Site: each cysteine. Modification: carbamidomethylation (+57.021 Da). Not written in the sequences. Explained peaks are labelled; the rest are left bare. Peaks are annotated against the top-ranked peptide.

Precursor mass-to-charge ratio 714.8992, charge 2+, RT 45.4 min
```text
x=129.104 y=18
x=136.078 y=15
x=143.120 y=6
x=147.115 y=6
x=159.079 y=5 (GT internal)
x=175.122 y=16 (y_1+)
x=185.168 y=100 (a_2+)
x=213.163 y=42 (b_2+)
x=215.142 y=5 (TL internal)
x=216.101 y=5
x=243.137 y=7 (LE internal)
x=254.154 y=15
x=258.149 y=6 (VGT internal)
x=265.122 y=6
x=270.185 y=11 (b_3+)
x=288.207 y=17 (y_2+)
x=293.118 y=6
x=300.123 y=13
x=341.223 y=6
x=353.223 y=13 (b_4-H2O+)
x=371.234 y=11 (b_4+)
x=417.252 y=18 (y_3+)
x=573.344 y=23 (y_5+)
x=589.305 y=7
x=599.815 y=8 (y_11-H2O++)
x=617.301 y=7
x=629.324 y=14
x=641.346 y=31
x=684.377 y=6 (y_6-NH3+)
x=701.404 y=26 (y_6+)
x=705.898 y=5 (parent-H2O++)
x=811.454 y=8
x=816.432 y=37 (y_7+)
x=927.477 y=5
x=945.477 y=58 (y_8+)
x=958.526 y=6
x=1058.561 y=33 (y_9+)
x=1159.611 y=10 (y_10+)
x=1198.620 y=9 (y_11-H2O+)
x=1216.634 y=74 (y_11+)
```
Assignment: LVGTLEDQGVEIR, probability 99%
Bonds covered: 10 of 12 | From protein: Gamma-glutamyl phosphate reductase (proA, A0A2X0QBY5) | Position in protein: 275-287 | Protein's organism: Brochothrix thermosphacta

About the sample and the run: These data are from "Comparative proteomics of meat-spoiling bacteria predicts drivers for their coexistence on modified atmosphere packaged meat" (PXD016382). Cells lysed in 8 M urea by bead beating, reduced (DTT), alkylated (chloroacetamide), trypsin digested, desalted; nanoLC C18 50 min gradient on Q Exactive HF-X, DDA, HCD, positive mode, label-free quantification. Conditions of this sample: material: bacterial cells; medium: meat simulation medium; time: exponential growth phase. The protease used was trypsin. Fragmentation by HCD; spectra measured on Q Exactive HF-X.